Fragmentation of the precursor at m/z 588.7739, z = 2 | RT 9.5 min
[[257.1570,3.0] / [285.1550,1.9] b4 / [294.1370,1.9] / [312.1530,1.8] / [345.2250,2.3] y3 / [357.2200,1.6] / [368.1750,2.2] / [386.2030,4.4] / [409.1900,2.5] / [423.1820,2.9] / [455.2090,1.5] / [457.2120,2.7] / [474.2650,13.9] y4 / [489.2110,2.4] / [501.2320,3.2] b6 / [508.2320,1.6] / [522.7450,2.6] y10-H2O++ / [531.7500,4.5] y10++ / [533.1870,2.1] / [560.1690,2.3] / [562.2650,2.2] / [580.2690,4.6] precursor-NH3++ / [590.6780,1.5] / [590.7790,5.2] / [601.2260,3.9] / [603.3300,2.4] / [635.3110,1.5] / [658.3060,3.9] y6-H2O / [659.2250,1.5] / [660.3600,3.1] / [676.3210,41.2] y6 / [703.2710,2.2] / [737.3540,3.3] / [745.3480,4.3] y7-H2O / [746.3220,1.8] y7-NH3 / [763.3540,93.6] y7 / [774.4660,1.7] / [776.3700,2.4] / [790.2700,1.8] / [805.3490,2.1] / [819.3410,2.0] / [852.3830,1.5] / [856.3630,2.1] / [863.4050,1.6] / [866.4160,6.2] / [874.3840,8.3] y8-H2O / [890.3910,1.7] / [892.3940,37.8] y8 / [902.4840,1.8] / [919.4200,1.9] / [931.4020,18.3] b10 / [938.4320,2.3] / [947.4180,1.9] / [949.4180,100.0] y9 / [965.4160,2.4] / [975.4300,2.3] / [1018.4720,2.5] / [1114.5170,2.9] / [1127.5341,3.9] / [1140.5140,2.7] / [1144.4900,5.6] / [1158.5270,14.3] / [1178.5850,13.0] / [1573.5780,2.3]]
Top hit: GGLGESSDEVAR 99%
PTMs: none
Formula: C46H77N15O21
Intensity explained: 71%
Bond coverage: 8 of 11
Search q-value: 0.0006
Protein match: Methyl-accepting chemotaxis protein McpR, putative (CC_2810, Q9A4M0)
Protein's organism: Caulobacter vibrioides
Specificity: one end was not made by the enzyme
Residues the ladder does not order: S7-D8, A11-R12

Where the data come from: Proteolytic enzyme: trypsin. Tandem mass spectra were obtained on timsTOF Pro.